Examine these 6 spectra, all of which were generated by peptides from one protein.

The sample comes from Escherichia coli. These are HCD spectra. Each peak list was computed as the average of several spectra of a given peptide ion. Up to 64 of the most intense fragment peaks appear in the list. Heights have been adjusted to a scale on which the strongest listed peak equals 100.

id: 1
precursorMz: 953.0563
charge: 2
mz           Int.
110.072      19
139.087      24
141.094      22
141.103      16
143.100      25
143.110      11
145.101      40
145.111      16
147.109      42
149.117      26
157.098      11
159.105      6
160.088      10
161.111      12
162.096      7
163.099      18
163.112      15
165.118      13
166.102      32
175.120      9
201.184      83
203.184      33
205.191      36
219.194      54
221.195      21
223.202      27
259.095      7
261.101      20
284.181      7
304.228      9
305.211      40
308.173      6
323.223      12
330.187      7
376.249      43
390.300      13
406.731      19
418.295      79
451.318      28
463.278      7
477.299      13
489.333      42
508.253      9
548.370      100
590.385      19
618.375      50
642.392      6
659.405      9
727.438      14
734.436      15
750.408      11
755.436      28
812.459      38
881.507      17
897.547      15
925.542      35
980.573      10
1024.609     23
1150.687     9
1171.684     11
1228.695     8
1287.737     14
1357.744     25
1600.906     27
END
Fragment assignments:
- y1, 451.318
- y2, 548.370
- y4, 734.436
- y5, 881.507
- y6, 980.573
- y8, 1150.687
- y9, 1287.737
- b1, 418.295
- b2, 489.333
- b3, 618.375
- b4, 755.436
- b5, 812.459
- b6, 925.542
- b6(2+), 463.278
- b7, 1024.609
- b8, 1171.684
- b9, 1228.695
- b10, 1357.744
- y3-H2O, 659.405
- a1, 390.300
- a3, 590.385
- a4, 727.438
- a6, 897.547
- HGI internal, 308.173
- immonium H, 110.072
- whole tag, 305.211
Leading candidate: (+304.21)-LAEHGIVFGEPK(+304.21)
Match probability: 99%

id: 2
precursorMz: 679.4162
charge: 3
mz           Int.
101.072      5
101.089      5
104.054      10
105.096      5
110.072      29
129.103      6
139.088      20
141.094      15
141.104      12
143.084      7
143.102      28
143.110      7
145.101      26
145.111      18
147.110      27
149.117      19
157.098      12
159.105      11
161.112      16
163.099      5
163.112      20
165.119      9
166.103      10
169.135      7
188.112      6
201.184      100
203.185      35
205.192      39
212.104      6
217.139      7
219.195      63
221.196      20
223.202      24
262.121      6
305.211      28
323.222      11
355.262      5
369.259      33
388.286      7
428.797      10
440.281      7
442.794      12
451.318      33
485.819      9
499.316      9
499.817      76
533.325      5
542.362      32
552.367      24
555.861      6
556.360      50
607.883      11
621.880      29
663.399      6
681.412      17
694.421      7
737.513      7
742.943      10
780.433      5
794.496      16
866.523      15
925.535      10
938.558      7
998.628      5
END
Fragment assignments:
- y1, 451.318
- y2, 552.367
- y3, 681.412
- y4, 794.496
- y5, 925.535
- b1, 737.513
- b1(2+), 369.259
- b2(2+), 442.794
- b3, 998.628
- b3(2+), 499.817
- b4(2+), 556.360
- b5(2+), 621.880
- b7(2+), 742.943
- y3-H2O, 663.399
- immonium M, 104.054
- whole tag, 305.211
Leading candidate: (+304.21)-K(+304.21)FNLMLETK(+304.21)
Match probability: 99%

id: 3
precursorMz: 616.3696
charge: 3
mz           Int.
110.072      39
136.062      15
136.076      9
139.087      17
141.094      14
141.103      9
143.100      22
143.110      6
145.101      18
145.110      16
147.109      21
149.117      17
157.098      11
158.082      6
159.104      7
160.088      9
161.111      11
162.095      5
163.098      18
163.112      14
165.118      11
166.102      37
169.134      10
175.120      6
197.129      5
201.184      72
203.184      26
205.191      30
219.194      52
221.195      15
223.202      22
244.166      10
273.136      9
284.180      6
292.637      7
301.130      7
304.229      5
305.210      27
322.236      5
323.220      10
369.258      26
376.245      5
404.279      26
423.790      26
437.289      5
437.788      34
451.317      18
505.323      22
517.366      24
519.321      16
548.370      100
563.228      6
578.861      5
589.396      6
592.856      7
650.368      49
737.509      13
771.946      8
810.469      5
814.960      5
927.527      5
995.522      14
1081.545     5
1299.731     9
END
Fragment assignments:
- y1, 451.317
- y2, 548.370
- y4, 810.469
- b1, 737.509
- b1(2+), 369.258
- b2(2+), 437.788
- b3(2+), 519.321
- b4(2+), 592.856
- b5, 1299.731
- b5(2+), 650.368
- HYFD internal, 563.228
- immonium H, 110.072
- immonium Y, 136.076
- whole tag, 305.210
Leading candidate: (+304.21)-K(+304.21)HYFDPK(+304.21)
Match probability: 99%

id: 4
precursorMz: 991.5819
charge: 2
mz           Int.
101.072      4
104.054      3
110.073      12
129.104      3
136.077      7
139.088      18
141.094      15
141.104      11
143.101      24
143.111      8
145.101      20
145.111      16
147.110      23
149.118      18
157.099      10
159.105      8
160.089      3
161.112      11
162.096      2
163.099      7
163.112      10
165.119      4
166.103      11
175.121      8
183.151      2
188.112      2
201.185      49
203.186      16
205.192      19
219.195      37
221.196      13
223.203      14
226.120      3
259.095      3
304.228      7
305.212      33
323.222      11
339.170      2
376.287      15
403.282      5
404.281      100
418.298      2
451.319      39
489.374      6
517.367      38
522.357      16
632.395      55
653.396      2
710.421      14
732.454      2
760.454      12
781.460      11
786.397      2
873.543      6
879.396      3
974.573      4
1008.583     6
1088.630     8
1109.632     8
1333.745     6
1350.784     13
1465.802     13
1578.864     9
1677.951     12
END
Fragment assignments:
- y1, 451.319
- y2, 522.357
- y3, 653.396
- y4, 710.421
- y5, 781.460
- y8, 1008.583
- y9, 1109.632
- y11, 1350.784
- y12, 1465.802
- b1, 404.281
- b2, 517.367
- b3, 632.395
- b4, 760.454
- b5, 873.543
- b6, 974.573
- b8, 1088.630
- y11-NH3, 1333.745
- a1, 376.287
- a2, 489.374
- a4, 732.454
- immonium Q, 101.072
- immonium M, 104.054
- whole tag, 305.212
Leading candidate: (+304.21)-VIN(+0.98)QLTGGLAGMAK(+304.21)
Match probability: 99%

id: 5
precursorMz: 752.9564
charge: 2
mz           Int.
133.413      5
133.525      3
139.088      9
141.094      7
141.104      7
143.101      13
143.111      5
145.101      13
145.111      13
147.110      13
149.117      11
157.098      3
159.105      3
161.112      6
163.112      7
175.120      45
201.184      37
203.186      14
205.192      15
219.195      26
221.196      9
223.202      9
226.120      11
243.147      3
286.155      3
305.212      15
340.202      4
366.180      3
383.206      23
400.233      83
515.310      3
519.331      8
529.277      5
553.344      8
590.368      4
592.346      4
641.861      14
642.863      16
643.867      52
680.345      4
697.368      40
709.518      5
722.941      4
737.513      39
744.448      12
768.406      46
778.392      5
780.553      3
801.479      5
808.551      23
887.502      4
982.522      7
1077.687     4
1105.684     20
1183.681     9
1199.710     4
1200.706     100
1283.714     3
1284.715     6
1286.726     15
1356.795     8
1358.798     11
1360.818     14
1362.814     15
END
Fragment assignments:
- y1, 175.120
- y3, 400.233
- y4, 529.277
- y6, 697.368
- y7, 768.406
- b1, 737.513
- b2, 808.551
- b5, 1105.684
- b5(2+), 553.344
- y2-NH3, 286.155
- y3-NH3, 383.206
- y6-NH3, 680.345
- a1, 709.518
- a2, 780.553
- a5, 1077.687
- precursor-NH3(2+), 744.448
- whole tag, 305.212
Leading candidate: (+304.21)-K(+304.21)APAEPQR
Match probability: 99%

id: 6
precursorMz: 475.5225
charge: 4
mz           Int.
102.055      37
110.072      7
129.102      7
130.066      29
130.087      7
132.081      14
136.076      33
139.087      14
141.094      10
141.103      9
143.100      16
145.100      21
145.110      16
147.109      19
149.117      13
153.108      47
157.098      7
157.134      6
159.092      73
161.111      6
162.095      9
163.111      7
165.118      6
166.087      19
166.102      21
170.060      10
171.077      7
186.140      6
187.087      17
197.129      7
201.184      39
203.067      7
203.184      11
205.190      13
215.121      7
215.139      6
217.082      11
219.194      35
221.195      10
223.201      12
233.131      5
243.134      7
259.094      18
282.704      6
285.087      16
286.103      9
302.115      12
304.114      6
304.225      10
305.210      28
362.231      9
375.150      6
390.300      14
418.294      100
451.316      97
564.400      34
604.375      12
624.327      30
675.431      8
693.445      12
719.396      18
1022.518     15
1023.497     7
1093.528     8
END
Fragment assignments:
- y1, 451.316
- y2, 564.400
- y2(2+), 282.704
- y3, 693.445
- b1, 418.294
- b2, 604.375
- b3, 719.396
- b6, 1022.518
- b7, 1093.528
- y3-H2O, 675.431
- a1, 390.300
- DST-H2O internal, 286.103
- DST internal, 304.114
- STDA internal, 375.150
- immonium E, 102.055
- immonium W, 159.092
- whole tag, 305.210
Leading candidate: (+304.21)-IWDSTDALELK(+304.21)
Match probability: 99%

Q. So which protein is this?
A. Dihydrolipoyl dehydrogenase (lpdA, P0A9P0).

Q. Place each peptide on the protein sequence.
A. LAEHGIVFGEPK (69-80), VINQLTGGLAGMAK (93-106), IWDSTDALELK (162-172), KFNLMLETK (229-237), KAPAEPQR (256-263), KHYFDPK (339-345).

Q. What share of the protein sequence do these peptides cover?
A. That is 61 of 474 residues, so 13%.